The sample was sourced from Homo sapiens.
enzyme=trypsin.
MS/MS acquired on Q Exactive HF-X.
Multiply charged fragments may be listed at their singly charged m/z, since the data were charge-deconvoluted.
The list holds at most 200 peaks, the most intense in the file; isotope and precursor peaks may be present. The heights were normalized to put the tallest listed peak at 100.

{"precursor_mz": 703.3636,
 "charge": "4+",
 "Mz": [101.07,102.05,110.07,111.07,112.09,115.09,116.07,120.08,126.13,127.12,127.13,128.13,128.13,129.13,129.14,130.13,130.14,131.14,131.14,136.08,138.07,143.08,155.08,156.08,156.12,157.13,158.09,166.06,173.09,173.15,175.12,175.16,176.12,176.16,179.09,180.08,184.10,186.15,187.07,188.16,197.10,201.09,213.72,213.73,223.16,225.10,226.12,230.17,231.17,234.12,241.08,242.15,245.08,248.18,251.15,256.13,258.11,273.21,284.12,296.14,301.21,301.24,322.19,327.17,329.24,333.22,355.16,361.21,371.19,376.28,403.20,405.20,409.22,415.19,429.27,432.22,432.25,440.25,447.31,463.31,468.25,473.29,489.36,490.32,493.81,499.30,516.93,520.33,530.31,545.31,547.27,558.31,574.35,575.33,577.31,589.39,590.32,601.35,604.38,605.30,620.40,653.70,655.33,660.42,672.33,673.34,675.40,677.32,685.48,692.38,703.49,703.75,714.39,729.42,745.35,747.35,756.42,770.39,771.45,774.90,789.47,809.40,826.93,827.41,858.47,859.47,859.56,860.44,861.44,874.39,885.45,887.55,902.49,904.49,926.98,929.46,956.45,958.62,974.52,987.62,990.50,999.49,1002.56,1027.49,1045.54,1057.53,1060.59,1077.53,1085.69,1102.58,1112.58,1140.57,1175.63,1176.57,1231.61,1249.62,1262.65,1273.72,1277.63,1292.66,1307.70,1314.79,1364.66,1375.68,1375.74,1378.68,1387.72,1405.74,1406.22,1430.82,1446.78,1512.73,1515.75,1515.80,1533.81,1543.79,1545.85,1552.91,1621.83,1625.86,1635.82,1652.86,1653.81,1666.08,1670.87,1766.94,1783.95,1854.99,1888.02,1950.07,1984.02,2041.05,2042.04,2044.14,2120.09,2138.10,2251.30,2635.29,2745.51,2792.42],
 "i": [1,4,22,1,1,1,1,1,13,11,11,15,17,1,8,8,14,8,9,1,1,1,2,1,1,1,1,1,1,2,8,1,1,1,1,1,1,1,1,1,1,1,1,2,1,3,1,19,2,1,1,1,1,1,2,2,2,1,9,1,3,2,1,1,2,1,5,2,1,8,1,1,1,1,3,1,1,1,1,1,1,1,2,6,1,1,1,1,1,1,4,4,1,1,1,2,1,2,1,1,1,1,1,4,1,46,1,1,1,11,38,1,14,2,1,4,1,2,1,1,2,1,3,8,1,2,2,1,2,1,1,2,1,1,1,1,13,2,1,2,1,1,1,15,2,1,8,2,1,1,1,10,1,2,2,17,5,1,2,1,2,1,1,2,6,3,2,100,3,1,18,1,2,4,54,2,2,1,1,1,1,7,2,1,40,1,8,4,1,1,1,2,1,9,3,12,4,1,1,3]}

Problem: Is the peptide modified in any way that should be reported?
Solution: Yes, the following: a TMT 6/10/11-plex tag on the N-terminus and a TMT 6/10/11-plex tag on K22.

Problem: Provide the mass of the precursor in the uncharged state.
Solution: The calculation (m/z − 1.00728) × 4 returns 2809.425 Da.

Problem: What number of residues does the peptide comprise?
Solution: A total of 22 residues.

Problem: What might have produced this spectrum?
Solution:
1) [+229.1629]-AQEDPGEALHSALSDRDEAVNK[+229.1629] (almost certain, 99%)

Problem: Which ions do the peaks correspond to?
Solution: 1533.81 y_12; 673.34 b_4; 1670.87 y_13; 110.07 H immonium; 230.17 tag ion; 1446.78 y_11; 128.13 tag reporter; 128.13 tag reporter; 1027.49 b_8; 130.14 tag reporter; 956.45 b_7; 126.13 tag reporter; 2138.10 y_18; 127.12 tag reporter; 127.13 tag reporter; 1140.57 b_9; 131.14 tag reporter; 284.12 int(PGE); 131.14 tag reporter; 827.41 b_6; 376.28 y_1; 1060.59 y_7; 129.14 tag reporter; 1783.95 y_14; 130.13 tag reporter; 1652.86 y_13-H2O; 1375.74 y_10; 490.32 y_2; 1262.65 y_9; 355.16 int(PGEA); 558.31 b_3; 1854.99 y_15; 102.05 E immonium; 660.42 y_4; 1515.80 y_12-H2O; 429.27 b_2; 826.93 y_13-H2O 2+; 2120.09 y_18-H2O; 301.21 b_1; 225.10 int(HS); 155.08 int(PG); 770.39 b_5; 2041.05 y_17; 589.39 y_3; 1277.63 b_10; 789.47 y_5; 251.15 int(LH); 231.17 tag ion iso1; 258.11 int(QE); 605.30 int(PGEALH); 129.13 tag reporter; 904.49 y_6; 1175.63 y_8; 999.49 a_8; 1112.58 a_9; 101.07 Q immonium; 1364.66 b_11; 273.21 a_1; 468.25 int(PGEAL); 655.33 b_4-H2O; 1766.94 y_14-NH3; 223.16 int(LH-CO); 1984.02 y_16; 111.07 H immonium iso1; 112.09 R-NH3 immonium; 296.14 int(HSA); 197.10 int(HS-CO); 809.40 b_6-H2O; 409.22 int(ALHS); 473.29 y_2-NH3; 322.19 int(ALH); 2042.04 y_17 iso1; 530.31 a_3; 1635.82 b_14; 187.07 int(GE); 771.45 y_5-H2O; 774.90 b_13 2+; 371.19 int(GEAL); 173.09 int(EA-CO); 245.08 int(ED); 201.09 int(EA)